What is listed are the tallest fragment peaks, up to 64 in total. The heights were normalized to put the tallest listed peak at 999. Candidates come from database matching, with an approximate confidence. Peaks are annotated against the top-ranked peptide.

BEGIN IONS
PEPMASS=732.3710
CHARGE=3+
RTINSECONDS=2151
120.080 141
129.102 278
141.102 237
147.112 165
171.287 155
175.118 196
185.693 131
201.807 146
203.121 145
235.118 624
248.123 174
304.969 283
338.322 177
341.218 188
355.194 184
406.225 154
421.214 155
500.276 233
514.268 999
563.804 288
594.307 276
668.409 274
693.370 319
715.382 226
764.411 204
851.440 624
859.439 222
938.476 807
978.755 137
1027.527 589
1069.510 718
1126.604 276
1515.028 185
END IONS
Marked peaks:
m/z 147.11: y1 +K
m/z 406.23: y4 +SAT
m/z 594.31: y6 +ST
m/z 693.37: y7 +V
m/z 764.41: y8 +A
m/z 851.44: y9 +S
m/z 938.48: y10 +S
m/z 1069.51: y11 +M
m/z 235.12: b2 +PH
m/z 859.44: b8
m/z 1027.53: b10 +PA
m/z 514.27: b10++
m/z 1126.60: b11 +V
m/z 563.80: b11++
m/z 129.10: y1-H2O
m/z 421.21: b8-H2O++
m/z 355.19: SPAV internal
Proposed peptides:
1. PHLIHSSSPAVMSSAVSTSATK | 0.99
PTMs: none; Formula: C93H155N27O32S; Mass error: -6.4 ppm; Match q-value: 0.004; Protein match: Nuclear pore complex protein Nup214 (Nup214, Q80U93); Protein positions: 1044-1065; Taxon: Mus musculus; Residues the ladder does not order: P1-H2, L3-S8, P9-A10, S17-T18, S19-T21

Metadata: Sample origin: Mus musculus. Sample details: material: male germ cells; fraction: fraction 5. The peptides result from digestion with trypsin. Instrument: Q Exactive HF (fragmentation by HCD).